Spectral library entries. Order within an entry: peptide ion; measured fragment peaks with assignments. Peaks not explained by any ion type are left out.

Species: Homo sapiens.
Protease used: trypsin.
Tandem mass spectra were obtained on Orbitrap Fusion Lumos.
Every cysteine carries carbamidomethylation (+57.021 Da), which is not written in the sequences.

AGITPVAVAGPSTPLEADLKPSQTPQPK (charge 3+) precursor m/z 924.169
• (242.149,123) [b3]
• (244.165,379) [y2]
• (268.165,617) [internal-PVA]
• (272.159,110) [internal-GIT]
• (339.239,194) [internal-LKP]
• (343.198,240) [b4]
• (367.233,300) [internal-PVAV]
• (369.215,190) [internal-GITP]
• (438.270,204) [internal-PVAVA]
• (469.275,336) [y4]
• (526.248,158) [internal-PLEAD]
• (610.357,161) [b7]
• (639.304,119) [internal-PSQTPQ]
• (767.420,119) [y14-H2O^2]
• (824.950,267) [y15^2]
• (825.449,340) [y15^2 13C]
• (882.465,999) [y8]
• (967.507,220) [y18^2]
• (996.018,271) [y19^2]
• (996.527,407) [y19^2 13C]
• (1010.553,233) [y9]
• (1031.537,369) [y20^2]
• (1081.081,116) [y21^2]
• (1123.645,259) [y10]
• (1214.635,117) [y24^2]
• (1238.672,171) [y11]
• (1309.711,276) [y12]
• (1438.748,135) [y13]
• (1648.889,687) [y15]
Match confidence: 99%

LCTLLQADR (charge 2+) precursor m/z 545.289
• (112.086,42) [imm(R-NH3)]
• (157.107,77) [y1-H2O]
• (158.091,48) [y1-NH3]
• (175.118,392) [y1]
• (187.143,45) [internal-TL-CO]
• (197.127,50) [internal-TL-H2O]
• (215.138,36) [internal-TL]
• (246.125,90) [a2]
• (262.084,47) [internal-CT]
• (274.121,223) [b2]
• (290.143,31) [y2]
• (357.158,95) [b3-H2O]
• (361.182,117) [y3]
• (375.169,97) [b3]
• (399.726,50) [y7-H2O^2]
• (479.741,36) [y8-H2O^2]
• (488.748,32) [y8^2]
• (489.241,287) [y4]
• (602.325,404) [y5]
• (715.408,316) [y6]
• (798.449,33) [y7-H2O]
• (816.456,999) [y7]
• (976.487,183) [y8]
Match confidence: 99%

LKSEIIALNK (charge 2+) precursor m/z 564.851
• (129.102,999) [y1-H2O]
• (130.086,39) [y1-NH3]
• (147.112,171) [y1]
• (242.186,142) [b2]
• (244.129,49) [y2-NH3]
• (261.155,115) [y2]
• (330.165,80) [internal-SEI]
• (374.238,56) [y3]
• (443.248,44) [internal-SEII]
• (445.277,111) [y4]
• (499.797,41) [y9-NH3^2]
• (508.312,141) [y9^2]
• (558.362,97) [y5]
• (671.452,64) [y6]
• (755.470,45) [b7]
• (800.474,76) [y7]
• (869.510,68) [y8-H2O]
• (870.481,74) [y8-NH3]
• (887.518,526) [y8]
Match confidence: 99%

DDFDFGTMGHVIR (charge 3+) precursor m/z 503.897
• (159.076,178) [internal-GT]
• (175.119,317) [y1]
• (185.164,377) [internal-VI-CO]
• (203.066,470) [a2]
• (205.098,117) [internal-FG]
• (213.159,148) [internal-VI]
• (231.061,532) [b2]
• (235.107,882) [internal-DF-CO]
• (262.669,80) [y4^2]
• (263.102,491) [internal-DF]
• (288.202,211) [y2]
• (291.179,116) [y5^2]
• (306.144,127) [internal-FGT]
• (320.123,110) [internal-DFG]
• (356.699,193) [y6^2]
• (378.129,97) [b3]
• (387.271,260) [y3]
• (398.215,132) [y7-H2O^2]
• (407.224,246) [y7^2]
• (426.729,261) [y8-H2O^2]
• (435.734,489) [y8^2]
• (493.158,73) [b4]
• (500.262,168) [y9-H2O^2]
• (509.268,410) [y9^2]
• (524.330,298) [y4]
• (557.775,101) [y10-H2O^2]
• (566.782,328) [y10^2]
• (581.351,999) [y5]
• (640.311,75) [y11^2]
• (712.390,699) [y6]
• (813.438,327) [y7]
• (852.450,83) [y8-H2O]
• (853.438,81) [y8-NH3]
• (870.457,939) [y8]
• (1017.524,234) [y9]
• (1132.547,130) [y10]
Match confidence: 99%

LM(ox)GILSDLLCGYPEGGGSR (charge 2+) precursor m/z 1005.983
• (227.102,282) [internal-PE]
• (318.147,431) [b3]
• (433.214,356) [y5]
• (659.309,999) [y7]
• (1039.421,542) [y10]
• (1380.620,539) [y13]
• (1467.650,581) [y14]
• (1580.734,339) [y15]
• (1581.741,529) [y15 13C]
Match confidence: 99%